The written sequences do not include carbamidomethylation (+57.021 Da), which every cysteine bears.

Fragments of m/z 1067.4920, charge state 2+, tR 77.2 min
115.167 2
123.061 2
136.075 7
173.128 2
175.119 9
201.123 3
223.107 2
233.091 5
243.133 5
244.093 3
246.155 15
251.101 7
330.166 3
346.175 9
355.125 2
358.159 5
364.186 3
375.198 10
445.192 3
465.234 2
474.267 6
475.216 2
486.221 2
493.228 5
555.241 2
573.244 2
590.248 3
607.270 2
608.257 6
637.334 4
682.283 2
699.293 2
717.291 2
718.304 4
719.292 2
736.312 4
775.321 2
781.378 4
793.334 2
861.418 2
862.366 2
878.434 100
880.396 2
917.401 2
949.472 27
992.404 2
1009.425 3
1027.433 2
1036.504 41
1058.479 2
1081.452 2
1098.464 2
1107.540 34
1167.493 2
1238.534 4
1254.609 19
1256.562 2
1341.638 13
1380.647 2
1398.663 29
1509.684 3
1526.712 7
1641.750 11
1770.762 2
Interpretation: YSLEDQGSFASAPGSYVEAR
Match confidence: almost certain
Calculated monoisotopic mass: 2132.9651 Da; Precursor mass error: +2.0 ppm; Explained intensity: 93%; Backbone bonds with an ion: 17 of 19; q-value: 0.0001; Organism: Marchantia polymorpha; Order not shown by the fragments: Y1-S2, G14-S15
What each peak is: Imm-Y 136.075; internal-SL-CO 173.128; y1 175.119; internal-SL 201.123; a2 223.107; b2-H2O 233.091; internal-LE 243.133; internal-DQ 244.093; y2 246.155; b2 251.101; internal-SLE 330.166; b3-H2O 346.175; internal-LED 358.159; b3 364.186; y3 375.198; internal-SLED 445.192; a4 465.234; y4 474.267; b4-H2O 475.216; internal-LEDQ 486.221; b4 493.228; b5-H2O 590.248; b5 608.257; y5 637.334; b6-H2O 718.304; b6-NH3 719.292; b6 736.312; b7-H2O 775.321; y7 781.378; b7 793.334; y8 878.434; y9 949.472; b9-H2O 1009.425; b9 1027.433; y10 1036.504; precursor-H2O++ 1058.479; b10-NH3 1081.452; b10 1098.464; y11 1107.540; b11-H2O 1167.493; b12-H2O 1238.534; y12 1254.609; y13 1341.638; y14-H2O 1380.647; y14 1398.663; y15-NH3 1509.684; y15 1526.712; y16 1641.750

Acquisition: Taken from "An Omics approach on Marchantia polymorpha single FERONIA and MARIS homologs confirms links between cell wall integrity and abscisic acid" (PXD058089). The sample comes from Marchantia polymorpha. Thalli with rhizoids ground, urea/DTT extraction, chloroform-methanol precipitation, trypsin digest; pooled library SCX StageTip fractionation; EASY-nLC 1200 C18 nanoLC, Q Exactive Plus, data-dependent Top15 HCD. Recorded for this sample: run type: fraction series; material: thallus with rhizoids; pooled conditions: Tak-1, Tak-2, Mpfer-1, Mpmri-1; extract: strong cation exchange fractionation; fraction: SCX fraction 5. Proteins were proteolysed with trypsin. Run on Q Exactive Plus, fragmented with HCD.